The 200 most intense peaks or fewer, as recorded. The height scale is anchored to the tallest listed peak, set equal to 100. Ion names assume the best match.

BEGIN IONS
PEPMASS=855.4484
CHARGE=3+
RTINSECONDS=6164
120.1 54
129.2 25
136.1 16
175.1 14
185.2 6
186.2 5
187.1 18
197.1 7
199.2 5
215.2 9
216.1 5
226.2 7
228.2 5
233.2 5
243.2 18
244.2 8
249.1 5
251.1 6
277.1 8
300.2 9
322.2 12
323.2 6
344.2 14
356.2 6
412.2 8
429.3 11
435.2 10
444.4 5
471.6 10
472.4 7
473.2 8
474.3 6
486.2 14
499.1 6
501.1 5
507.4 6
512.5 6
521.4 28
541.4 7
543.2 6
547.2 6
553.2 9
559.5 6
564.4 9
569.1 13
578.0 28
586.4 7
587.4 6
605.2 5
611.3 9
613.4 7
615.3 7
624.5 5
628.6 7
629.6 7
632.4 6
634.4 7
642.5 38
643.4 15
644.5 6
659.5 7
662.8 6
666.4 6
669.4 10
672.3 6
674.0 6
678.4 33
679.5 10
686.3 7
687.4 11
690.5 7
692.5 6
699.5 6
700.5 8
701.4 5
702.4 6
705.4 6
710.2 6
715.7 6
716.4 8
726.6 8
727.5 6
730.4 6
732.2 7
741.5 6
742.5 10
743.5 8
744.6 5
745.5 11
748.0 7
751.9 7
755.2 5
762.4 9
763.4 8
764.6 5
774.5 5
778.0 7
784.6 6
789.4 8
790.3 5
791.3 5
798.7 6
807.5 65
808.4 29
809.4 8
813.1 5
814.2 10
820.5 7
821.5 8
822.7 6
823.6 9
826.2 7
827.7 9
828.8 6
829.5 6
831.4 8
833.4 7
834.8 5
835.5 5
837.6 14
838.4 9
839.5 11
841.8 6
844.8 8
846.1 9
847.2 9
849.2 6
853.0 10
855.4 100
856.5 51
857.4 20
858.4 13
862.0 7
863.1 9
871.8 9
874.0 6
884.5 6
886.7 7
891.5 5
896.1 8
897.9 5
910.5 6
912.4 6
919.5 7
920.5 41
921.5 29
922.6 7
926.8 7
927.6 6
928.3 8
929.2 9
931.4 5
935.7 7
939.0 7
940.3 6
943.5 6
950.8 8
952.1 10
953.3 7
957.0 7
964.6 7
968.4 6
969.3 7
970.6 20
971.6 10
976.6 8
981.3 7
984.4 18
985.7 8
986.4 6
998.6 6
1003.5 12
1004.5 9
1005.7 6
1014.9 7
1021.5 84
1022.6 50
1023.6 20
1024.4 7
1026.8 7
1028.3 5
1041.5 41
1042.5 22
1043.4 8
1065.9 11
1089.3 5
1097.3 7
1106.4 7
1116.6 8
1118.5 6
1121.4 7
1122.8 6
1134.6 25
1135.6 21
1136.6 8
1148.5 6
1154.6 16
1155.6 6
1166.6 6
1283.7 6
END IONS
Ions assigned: 120.1 immonium F; 175.1 y(1)+; 187.1 b(2)+; 300.2 b(3)+; 322.2 y(2)+; 429.3 b(4)+; 435.2 y(3)+; 486.2 b(5)+; 521.4 b(10)++; 564.4 y(4)+; 578.0 b(11)++; 615.3 b(6)+; 642.5 b(12)++; 678.4 y(5)+; 679.5 y(5)+ M+1; 762.4 y(12)++; 807.5 y(6)+; 808.4 y(6)+ M+1; 920.5 y(7)+; 921.5 y(7)+ M+1; 1021.5 y(8)+; 1022.6 y(8)+ M+1; 1041.5 b(10)+; 1042.5 b(10)+ M+1; 1134.6 y(9)+; 1135.6 y(9)+ M+1; 1154.6 b(11)+; 1155.6 b(11)+ M+1; 1283.7 b(12)+
Call: DALEGEKNIAIEFLTLENEIFR (prob. 99%)
Modified residues: none
Theoretical neutral mass: 2563.3170 Da
Explained intensity: 34%
Cleavages seen: 17 of 21
Protein match: Structural maintenance of chromosomes protein 4 (SMC4, Q9NTJ3)
Location: 296-317
Measured neutral mass: 2563.323 Da
Order not shown by the fragments: D1-A2, K7-A10

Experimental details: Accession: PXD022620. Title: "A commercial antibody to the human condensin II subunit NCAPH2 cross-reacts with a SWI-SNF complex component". Source species: Homo sapiens. Recorded for this sample: extract: on-bead tryptic digest of immunoprecipitate; method: Orbitrap Fusion. Proteolytic enzyme: trypsin. Frag. method: HCD. Fragments were measured at unit resolution, so match them within 0.5 m/z.